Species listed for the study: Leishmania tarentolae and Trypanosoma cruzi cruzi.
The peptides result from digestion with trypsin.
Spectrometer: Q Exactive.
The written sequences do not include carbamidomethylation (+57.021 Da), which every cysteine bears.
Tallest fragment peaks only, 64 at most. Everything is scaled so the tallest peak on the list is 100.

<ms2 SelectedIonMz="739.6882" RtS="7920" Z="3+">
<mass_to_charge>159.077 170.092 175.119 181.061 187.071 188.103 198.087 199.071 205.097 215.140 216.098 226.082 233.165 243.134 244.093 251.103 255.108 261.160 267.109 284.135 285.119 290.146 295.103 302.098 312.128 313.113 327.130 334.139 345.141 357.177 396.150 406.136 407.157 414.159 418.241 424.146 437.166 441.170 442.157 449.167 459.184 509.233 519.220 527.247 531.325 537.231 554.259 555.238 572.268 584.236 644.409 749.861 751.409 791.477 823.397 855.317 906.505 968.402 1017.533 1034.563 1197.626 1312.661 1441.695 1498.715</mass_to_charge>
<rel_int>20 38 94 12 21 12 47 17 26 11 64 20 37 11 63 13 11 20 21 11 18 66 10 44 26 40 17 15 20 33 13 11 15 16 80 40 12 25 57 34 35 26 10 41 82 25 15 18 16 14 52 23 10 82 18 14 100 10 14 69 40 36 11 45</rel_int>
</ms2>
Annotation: 175.119 is y1 +R; 290.146 is y2 +D; 418.241 is y3 +K; 531.325 is y4 +L; 644.409 is y5 +L; 791.477 is y6 +F; 906.505 is y7 +D; 1034.563 is y8 +Q; 1197.626 is y9 +Y; 1312.661 is y10 +D; 1441.695 is y11 +E; 1498.715 is y12 +G; 749.861 is y12++; 823.397 is y13++ +F; 216.098 is b3 +GGT; 459.184 is b5 +NE; 572.268 is b6 +L; 1017.533 is y8-NH3; 198.087 is b3-H2O; 312.128 is b4-H2O; 313.113 is b4-NH3; 441.170 is b5-H2O; 442.157 is b5-NH3; 554.259 is b6-H2O; 555.238 is b6-NH3; 188.103 is a3; 159.077 is internal GT; 187.071 is internal GE; 205.097 is internal FG; 215.140 is internal EL-CO; 226.082 is internal NE-H2O; 233.165 is internal LF-CO; 243.134 is internal EL; 244.093 is internal NE; 261.160 is internal LF; 302.098 is internal GED; 327.130 is internal TNE-H2O; 334.139 is internal FGE; 345.141 is internal TNE; 357.177 is internal NEL; 407.157 is internal DYQ; 449.167 is internal FGED
Call: GGTNELFGEDYQDFLLKDR
Probability correct: 0.99
Competing matches: nothing close
Modified residues: none
Molecular formula: C98H145N25O34
Calculated monoisotopic mass: 2216.0386 Da
Explained intensity: 80%
Bonds covered: 15 of 18
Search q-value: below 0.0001
Precursor neutral mass: 2216.043 Da